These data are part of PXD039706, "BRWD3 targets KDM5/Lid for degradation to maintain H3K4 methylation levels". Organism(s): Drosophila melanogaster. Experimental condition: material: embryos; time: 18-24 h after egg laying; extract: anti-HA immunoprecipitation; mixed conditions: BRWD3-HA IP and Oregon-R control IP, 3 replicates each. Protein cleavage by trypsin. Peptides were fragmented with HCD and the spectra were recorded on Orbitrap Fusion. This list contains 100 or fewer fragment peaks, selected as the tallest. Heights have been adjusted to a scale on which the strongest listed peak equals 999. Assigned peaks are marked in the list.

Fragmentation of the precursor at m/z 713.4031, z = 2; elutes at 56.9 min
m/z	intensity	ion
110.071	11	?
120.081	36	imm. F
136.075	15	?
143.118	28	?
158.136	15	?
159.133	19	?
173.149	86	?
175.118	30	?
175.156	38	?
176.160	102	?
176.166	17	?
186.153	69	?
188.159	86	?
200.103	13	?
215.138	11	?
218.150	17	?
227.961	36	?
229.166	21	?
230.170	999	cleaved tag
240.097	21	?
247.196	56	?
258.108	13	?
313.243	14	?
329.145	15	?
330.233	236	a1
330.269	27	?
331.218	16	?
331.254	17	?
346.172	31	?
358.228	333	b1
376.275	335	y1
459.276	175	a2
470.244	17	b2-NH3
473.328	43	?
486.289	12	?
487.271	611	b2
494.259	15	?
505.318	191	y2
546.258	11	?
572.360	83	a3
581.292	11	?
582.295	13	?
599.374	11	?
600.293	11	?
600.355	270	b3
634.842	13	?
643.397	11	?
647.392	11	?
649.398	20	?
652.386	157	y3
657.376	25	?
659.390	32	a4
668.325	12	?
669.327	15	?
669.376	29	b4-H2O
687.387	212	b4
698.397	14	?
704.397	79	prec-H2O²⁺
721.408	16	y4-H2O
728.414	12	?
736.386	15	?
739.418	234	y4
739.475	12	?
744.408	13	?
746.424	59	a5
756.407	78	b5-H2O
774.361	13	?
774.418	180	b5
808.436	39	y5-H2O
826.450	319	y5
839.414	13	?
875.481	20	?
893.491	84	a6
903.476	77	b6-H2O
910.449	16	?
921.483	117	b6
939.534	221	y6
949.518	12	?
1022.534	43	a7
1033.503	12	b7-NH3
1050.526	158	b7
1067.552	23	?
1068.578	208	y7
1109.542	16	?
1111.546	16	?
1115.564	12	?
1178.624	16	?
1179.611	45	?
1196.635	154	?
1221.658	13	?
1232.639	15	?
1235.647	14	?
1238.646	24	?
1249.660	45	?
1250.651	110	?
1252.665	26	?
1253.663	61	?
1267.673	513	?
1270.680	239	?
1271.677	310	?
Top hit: [+229.1629]-QELSSFEK[+229.1629]
Certainty: 0.99
PTMs: a TMT 6/10/11-plex tag on the N-terminus and a TMT 6/10/11-plex tag on K8 | Explained intensity: 66% | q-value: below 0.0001 | Stretches of unproven order: none